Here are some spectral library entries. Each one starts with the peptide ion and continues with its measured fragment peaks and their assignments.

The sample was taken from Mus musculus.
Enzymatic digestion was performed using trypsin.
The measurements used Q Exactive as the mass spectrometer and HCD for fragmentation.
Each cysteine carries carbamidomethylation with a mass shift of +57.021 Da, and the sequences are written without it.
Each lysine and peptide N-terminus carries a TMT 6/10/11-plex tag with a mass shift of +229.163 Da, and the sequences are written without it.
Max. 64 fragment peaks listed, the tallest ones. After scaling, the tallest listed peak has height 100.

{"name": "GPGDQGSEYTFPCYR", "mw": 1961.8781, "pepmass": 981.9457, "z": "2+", "peaks": [[115.087, 16], [116.071, 5], [120.081, 9, "imm(F)"], [136.076, 19, "imm(Y)"], [140.082, 3], [158.093, 4, "y(1)-17"], [167.082, 4], [175.119, 42, "y(1)"], [186.153, 3], [188.160, 18], [206.092, 5], [213.408, 3], [230.096, 11, "int PC-28"], [230.170, 100, "tag ion"], [231.593, 3], [255.146, 12], [258.091, 35, "int PC"], [259.197, 11, "a(1)"], [270.109, 5, "int PGD"], [287.192, 35, "b(1)"], [296.107, 6], [316.218, 3], [321.157, 4, "y(2)-17"], [338.182, 10, "y(2)"], [343.209, 13], [344.214, 25], [376.276, 9], [384.065, 3], [415.250, 15], [421.155, 4, "int PCY"], [438.181, 3], [441.266, 12, "b(3)"], [458.292, 3], [459.275, 5], [484.308, 6], [486.289, 4], [543.310, 13], [546.373, 3], [556.293, 77, "b(4)"], [578.241, 19, "y(4)-17"], [585.339, 18], [595.267, 25, "y(4)"], [614.345, 21], [684.349, 9, "b(5)"], [700.360, 4], [728.431, 4], [741.374, 4, "b(6)"], [742.332, 9, "y(5)"], [815.459, 5], [827.503, 3], [828.398, 4, "b(7)"], [843.383, 5, "y(6)"], [921.315, 3], [957.448, 17, "b(8)"], [1006.446, 12, "y(7)"], [1121.511, 4], [1279.532, 5, "y(10)"], [1341.629, 4], [1342.867, 3], [1390.564, 6, "y(11)-17"], [1407.596, 11, "y(11)"], [1677.703, 3], [1805.764, 5], [1848.615, 3]]}
ID confidence: 99%

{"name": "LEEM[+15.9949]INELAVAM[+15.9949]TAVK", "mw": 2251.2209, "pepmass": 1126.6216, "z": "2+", "peaks": [[110.072, 4], [120.081, 10], [175.157, 3], [176.160, 6], [186.153, 4], [188.160, 11], [230.170, 100, "tag ion"], [231.113, 10], [244.093, 4, "int NE"], [249.124, 4], [259.107, 5], [273.213, 4], [301.244, 5], [315.260, 19, "a(1)"], [331.255, 3], [342.130, 3], [343.254, 30, "b(1)"], [357.176, 5, "int INE"], [363.188, 4], [373.151, 10], [376.276, 79, "y(1)"], [444.302, 11, "a(2)"], [472.297, 40, "b(2)"], [475.345, 31, "y(2)"], [520.779, 5], [546.382, 34, "y(3)"], [552.776, 8], [573.345, 17, "a(3)"], [577.319, 4], [601.340, 46, "b(3)"], [609.318, 4], [612.837, 5], [647.429, 19, "y(4)"], [655.398, 5], [656.386, 3], [684.377, 31, "b(4)-64"], [730.466, 18, "y(5)-64"], [743.448, 7], [748.374, 11, "b(4)"], [769.468, 5], [797.462, 14, "b(5)-64"], [801.504, 29, "y(6)-64"], [861.461, 4, "b(5)"], [865.503, 5, "y(6)"], [893.048, 5], [900.571, 15, "y(7)-64"], [911.504, 14, "b(6)-64"], [971.609, 17, "y(8)-64"], [1012.553, 5], [1040.545, 22, "b(7)-64"], [1054.114, 7], [1062.621, 31], [1084.694, 7, "y(9)-64"], [1087.609, 3], [1094.621, 6, "parent-64(2+)"], [1095.121, 10, "parent-64(2+) iso1"], [1104.546, 8, "b(7)"], [1153.632, 11, "b(8)-64"], [1224.667, 18, "b(9)-64"], [1288.672, 5, "b(9)"], [1323.738, 10, "b(10)-64"], [1327.773, 4, "y(11)-64"], [1394.780, 5, "b(11)-64"], [1395.773, 6, "b(11)-64 iso1"]]}
ID confidence: 99%

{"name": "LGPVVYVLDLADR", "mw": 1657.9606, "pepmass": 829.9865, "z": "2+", "peaks": [[112.087, 4, "imm(R-17)"], [116.071, 8], [136.076, 17, "imm(Y)"], [155.082, 4, "int GP"], [158.056, 3], [158.093, 9, "y(1)-17"], [169.134, 3, "int PV-28"], [173.129, 8], [173.150, 3], [175.119, 66, "y(1)"], [175.156, 3], [176.160, 5], [183.149, 3], [186.153, 5], [188.160, 8], [197.129, 4, "int PV"], [201.124, 3, "int LD-28"], [229.119, 4, "int LD"], [230.170, 100, "tag ion"], [235.145, 5, "int VY-28"], [254.150, 3, "int GPV"], [263.139, 4, "int VY"], [273.120, 6, "y(2)-17"], [284.258, 5], [290.146, 2, "y(2)"], [296.197, 2, "int PVV"], [300.156, 3, "int DLA"], [315.260, 32, "a(1)"], [325.223, 2], [328.187, 3, "int VLD"], [343.255, 34, "b(1)"], [344.157, 5, "y(3)-17"], [348.237, 3], [361.184, 3, "y(3)"], [372.281, 3, "a(2)"], [376.276, 3], [400.276, 25, "b(2)"], [416.349, 24], [429.769, 2], [430.270, 3], [457.241, 4, "y(4)-17"], [474.268, 68, "y(4)"], [491.251, 2, "int YVLD"], [568.403, 15, "a(4)"], [572.268, 3, "y(5)-17"], [589.295, 4, "y(5)"], [596.397, 19, "b(4)"], [651.315, 3], [667.471, 9, "a(5)"], [695.466, 30, "b(5)"], [702.381, 3, "y(6)"], [858.530, 19, "b(6)"], [957.599, 8, "b(7)"], [964.511, 7, "y(8)"], [1063.583, 4, "y(9)"], [1185.710, 11, "b(9)"], [1259.700, 8, "y(11)"], [1316.724, 14, "y(12)"], [1429.807, 3], [1484.843, 3], [1500.851, 3], [1501.846, 8], [1502.847, 9], [1503.850, 10]]}
ID confidence: 99%